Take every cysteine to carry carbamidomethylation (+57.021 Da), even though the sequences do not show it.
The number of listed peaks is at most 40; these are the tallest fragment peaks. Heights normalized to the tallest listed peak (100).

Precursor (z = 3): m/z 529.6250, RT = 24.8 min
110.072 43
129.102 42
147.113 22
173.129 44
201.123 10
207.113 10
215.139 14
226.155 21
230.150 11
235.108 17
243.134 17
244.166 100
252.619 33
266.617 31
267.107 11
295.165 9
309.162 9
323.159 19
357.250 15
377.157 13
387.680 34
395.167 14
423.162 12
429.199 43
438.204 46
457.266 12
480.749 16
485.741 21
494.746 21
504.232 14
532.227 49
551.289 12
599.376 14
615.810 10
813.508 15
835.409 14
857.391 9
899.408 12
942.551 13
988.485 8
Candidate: HEQHLETILELPK (very strong, 99%)
Calculated monoisotopic mass: 1585.8464 Da; Precursor error: +4.3 ppm; Matched intensity: 78%; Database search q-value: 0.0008; Species: Tepidanaerobacter acetatoxydans; Measured neutral mass: 1585.853 Da; Residues the ladder does not order: H1-E2
Explained peaks: 147.113 = y1 | 244.166 = y2 | 357.250 = y3 | 599.376 = y5 | 813.508 = y7 | 942.551 = y8 | 267.107 = b2 | 395.167 = b3 | 532.227 = b4 | 266.617 = b4 2+ | 323.159 = b5 2+ | 387.680 = b6 2+ | 438.204 = b7 2+ | 988.485 = b8 | 494.746 = b8 2+ | 551.289 = b9 2+ | 615.810 = b10 2+ | 129.102 = y1-H2O | 226.155 = y2-H2O | 377.157 = b3-H2O | 857.391 = b7-H2O | 429.199 = b7-H2O 2+ | 485.741 = b8-H2O 2+ | 504.232 = a4 | 215.139 = int(TI) | 243.134 = int(LE) | 457.266 = int(LETI) | 110.072 = immonium H

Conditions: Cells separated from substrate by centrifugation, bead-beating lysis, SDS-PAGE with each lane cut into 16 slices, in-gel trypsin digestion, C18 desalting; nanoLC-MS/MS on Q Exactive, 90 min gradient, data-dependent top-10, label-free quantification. The peptides result from digestion with trypsin. Fragmentation was carried out by HCD, with Q Exactive as the instrument.